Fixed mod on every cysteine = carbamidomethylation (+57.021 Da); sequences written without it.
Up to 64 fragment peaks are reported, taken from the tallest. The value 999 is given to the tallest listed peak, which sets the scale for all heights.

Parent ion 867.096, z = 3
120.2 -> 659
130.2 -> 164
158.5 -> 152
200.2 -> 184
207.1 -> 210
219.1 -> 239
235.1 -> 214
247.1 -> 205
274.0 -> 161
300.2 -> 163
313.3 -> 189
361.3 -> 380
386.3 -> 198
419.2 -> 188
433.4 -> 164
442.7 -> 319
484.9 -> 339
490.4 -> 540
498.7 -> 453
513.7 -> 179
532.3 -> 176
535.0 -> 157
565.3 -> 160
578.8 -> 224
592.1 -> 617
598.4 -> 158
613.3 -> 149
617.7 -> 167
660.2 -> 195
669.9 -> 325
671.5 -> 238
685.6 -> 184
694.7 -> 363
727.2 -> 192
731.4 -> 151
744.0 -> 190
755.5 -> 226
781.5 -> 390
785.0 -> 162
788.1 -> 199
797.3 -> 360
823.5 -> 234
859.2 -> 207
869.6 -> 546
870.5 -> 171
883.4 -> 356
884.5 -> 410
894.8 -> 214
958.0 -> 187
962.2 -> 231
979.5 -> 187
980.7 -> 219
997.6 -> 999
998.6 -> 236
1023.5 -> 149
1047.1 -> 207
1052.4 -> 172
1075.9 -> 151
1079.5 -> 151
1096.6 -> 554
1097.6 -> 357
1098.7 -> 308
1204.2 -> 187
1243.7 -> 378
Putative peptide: TFHIGGAAQIADSSFVESSFEGTIK - very strong, 98%
PTMs: none
Molecular formula: C116H175N29O39
Matched intensity: 37%
Taxon: Methylorubrum extorquens
Order not shown by the fragments: T1-H3, I4-G6, I10-D12, E17-S18, S19-G22, T23-K25
What each peak is: y3 at 361.3; y7 at 781.5; y9 at 997.6; y10 at 1096.6; y11 at 1243.7; y16^2+ at 859.2; b3 at 386.3; b6 at 613.3; b8 at 755.5; b9 at 883.4; b12^2+ at 592.1; y1-NH3 at 130.2; b14-H2O^2+ at 669.9; b10-NH3 or y9-H2O at 979.5; immonium F at 120.2; y9 iso1 at 998.6; y10 iso1 at 1097.6

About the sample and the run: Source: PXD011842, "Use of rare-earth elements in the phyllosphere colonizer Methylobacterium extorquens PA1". The sample was obtained from Methylorubrum extorquens PA1. The sample: strain: PA1; material: bacterial cells. The enzyme used for digestion was trypsin. Instrument: Orbitrap Fusion; fragmentation: HCD. Expect fragment mass errors of up to 0.5 m/z.